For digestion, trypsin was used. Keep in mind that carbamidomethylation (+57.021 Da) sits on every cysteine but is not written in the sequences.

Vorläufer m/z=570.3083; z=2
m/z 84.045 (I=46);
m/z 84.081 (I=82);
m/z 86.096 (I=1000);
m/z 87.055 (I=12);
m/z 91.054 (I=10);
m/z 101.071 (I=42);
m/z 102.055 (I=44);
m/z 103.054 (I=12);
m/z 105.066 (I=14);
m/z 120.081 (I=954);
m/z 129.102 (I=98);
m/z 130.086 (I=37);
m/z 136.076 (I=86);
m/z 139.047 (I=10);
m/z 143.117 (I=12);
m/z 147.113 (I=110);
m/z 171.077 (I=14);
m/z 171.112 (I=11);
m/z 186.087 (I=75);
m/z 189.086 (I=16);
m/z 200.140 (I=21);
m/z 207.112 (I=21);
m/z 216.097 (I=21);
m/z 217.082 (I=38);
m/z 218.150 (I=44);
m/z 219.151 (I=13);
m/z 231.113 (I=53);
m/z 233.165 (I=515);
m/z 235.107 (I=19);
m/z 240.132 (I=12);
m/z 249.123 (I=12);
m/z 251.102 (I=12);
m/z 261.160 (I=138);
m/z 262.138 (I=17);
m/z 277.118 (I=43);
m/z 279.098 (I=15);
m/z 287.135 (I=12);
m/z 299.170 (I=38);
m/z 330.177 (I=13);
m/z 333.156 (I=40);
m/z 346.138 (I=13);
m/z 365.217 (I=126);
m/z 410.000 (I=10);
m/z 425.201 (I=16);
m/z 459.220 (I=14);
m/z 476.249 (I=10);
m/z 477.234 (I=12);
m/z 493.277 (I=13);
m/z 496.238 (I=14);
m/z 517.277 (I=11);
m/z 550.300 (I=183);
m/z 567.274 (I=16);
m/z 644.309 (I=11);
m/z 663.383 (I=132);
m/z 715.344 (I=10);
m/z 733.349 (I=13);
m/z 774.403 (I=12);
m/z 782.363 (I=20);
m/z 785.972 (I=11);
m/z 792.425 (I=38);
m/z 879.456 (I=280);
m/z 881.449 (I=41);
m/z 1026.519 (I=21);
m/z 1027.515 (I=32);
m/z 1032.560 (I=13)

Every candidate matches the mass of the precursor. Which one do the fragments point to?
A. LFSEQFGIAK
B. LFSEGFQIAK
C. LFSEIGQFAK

C = LFSEIGQFAK.

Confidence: almost certain, 99%
Ion assignments: 84.045 [imm. E-H2O]; 84.081 [imm. K-NH3]; 86.096 [imm. L/I]; 101.071 [imm. Q]; 102.055 [imm. E]; 120.081 [imm. F]; 129.102 [y1-H2O]; 130.086 [y1-NH3]; 143.117 [int(IG-CO)]; 147.113 [y1]; 171.112 [int(IG)]; 186.087 [int(GQ)]; 189.086 [int(SE-CO)]; 200.140 [y2-H2O]; 207.112 [int(FS-CO)]; 217.082 [int(SE)]; 218.150 [y2]; 219.151 [y2 iso1]; 233.165 [a2]; 235.107 [int(FS)]; 261.160 [b2]; 299.170 [int(IGQ)]; 333.156 [int(GQF)]; 365.217 [y3]; 459.220 [b4-H2O]; 476.249 [y4-NH3]; 477.234 [b4]; 493.277 [y4]; 550.300 [y5]; 663.383 [y6]; 792.425 [y7]; 879.456 [y8]; 1026.519 [y9]
Further peaks fit a co-eluting peptide: YDANITFVSQAAYDK, charge 3, m/z 569.27; its peaks: 262.138 [y2]; 279.098 [b2]; 425.201 [y3]; 496.238 [y4]; 567.274 [y5]; 782.363 [y7]